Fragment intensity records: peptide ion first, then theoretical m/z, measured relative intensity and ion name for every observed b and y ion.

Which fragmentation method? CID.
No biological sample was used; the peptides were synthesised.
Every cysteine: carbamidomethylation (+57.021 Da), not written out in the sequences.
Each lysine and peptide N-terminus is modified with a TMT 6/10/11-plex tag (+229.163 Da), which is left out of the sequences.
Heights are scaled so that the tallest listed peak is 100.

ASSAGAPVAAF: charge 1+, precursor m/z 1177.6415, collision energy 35
388.239 4 b2
475.271 10 b3
504.282 2 y5
546.308 13 b4
575.319 2 y6
603.330 45 b5
674.367 100 b6
771.420 9 b7
790.409 1 y9
870.488 44 b8
877.441 5 y10
941.525 54 b9
1012.562 47 b10

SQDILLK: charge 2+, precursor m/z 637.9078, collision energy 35
317.202 6 b1
376.276 27 y1
445.261 7 b2
489.360 24 y2
560.288 100 b3
602.444 27 y3
673.372 20 b4
715.528 76 y4
786.456 28 b5
830.555 12 y5
899.540 25 b6
958.613 8 y6

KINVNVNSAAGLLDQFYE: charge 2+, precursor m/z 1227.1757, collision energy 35
458.192 1 y3
586.251 4 y4
587.428 19 b1
699.927 17 b9²⁺
700.512 26 b2
701.278 3 y5
735.446 43 b10²⁺
763.956 100 b11²⁺
814.362 21 y6
877.040 26 b13²⁺
913.624 26 b4
927.446 2 y7
934.554 91 b14²⁺
984.467 11 y8
998.583 58 b15²⁺
1027.666 32 b5
1055.504 9 y9
1072.117 48 b16²⁺
1126.735 47 b6
1153.649 54 b17²⁺
1240.778 28 b7
1327.810 22 b8
1398.847 47 b9
1426.685 1 y13
1469.884 55 b10
1526.906 16 b11
1540.728 2 y14
1639.796 32 y15
1753.074 15 b13
1753.839 11 y16
1866.923 2 y17
1868.101 13 b14
1996.159 1 b15

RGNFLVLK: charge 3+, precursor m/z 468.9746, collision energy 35
245.184 4 y2²⁺
279.172 7 b3²⁺
294.718 7 y3²⁺
351.260 7 y4²⁺
352.706 21 b4²⁺
376.276 100 y1
386.271 11 b1
409.248 89 b5²⁺
424.794 18 y5²⁺
443.293 25 b2
458.782 96 b6²⁺
481.815 4 y6²⁺
489.360 100 y2
515.324 36 b7²⁺
588.428 71 y3
701.512 25 y4
704.404 7 b4
817.488 14 b5
916.557 7 b6

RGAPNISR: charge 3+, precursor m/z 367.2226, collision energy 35
131.579 9 y2²⁺
175.119 45 y1
188.121 3 y3²⁺
193.639 14 b1²⁺
222.150 19 b2²⁺
245.143 8 y4²⁺
257.669 23 b3²⁺
262.151 27 y2
293.669 56 y5²⁺
306.195 12 b4²⁺
329.188 18 y6²⁺
357.698 63 y7²⁺
363.216 6 b5²⁺
375.235 27 y3
386.271 10 b1
419.758 49 b6²⁺
443.293 8 b2
463.274 100 b7²⁺
489.278 30 y4
514.330 5 b3
586.331 26 y5
657.368 4 y6
714.389 7 y7
725.426 6 b5

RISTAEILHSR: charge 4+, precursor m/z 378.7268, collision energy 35
175.119 5 y1
200.109 18 y3²⁺
256.651 5 y4²⁺
262.151 18 y2
313.193 10 y5²⁺
344.221 3 b4²⁺
399.210 100 y3
417.585 8 b9³⁺
444.261 67 b6²⁺
446.596 49 b10³⁺
463.756 3 y8²⁺
500.803 64 b7²⁺
512.294 10 y4
557.345 33 b8²⁺

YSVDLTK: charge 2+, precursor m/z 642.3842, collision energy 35
376.276 18 y1
393.234 19 b1
477.323 18 y2
480.266 17 b2
579.334 13 b3
590.407 97 y3
694.361 100 b4
705.434 29 y4
804.503 14 y5
807.445 13 b5
891.535 40 y6
908.493 9 b6

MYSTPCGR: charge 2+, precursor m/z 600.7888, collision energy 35
175.119 5 y1
232.140 5 y2
339.155 1 y6²⁺
361.211 48 b1
392.171 3 y3
489.224 34 y4
524.274 41 b2
590.271 9 y5
611.306 29 b3
677.304 42 y6
712.354 100 b4
840.367 91 y7
969.437 20 b6
1026.459 19 b7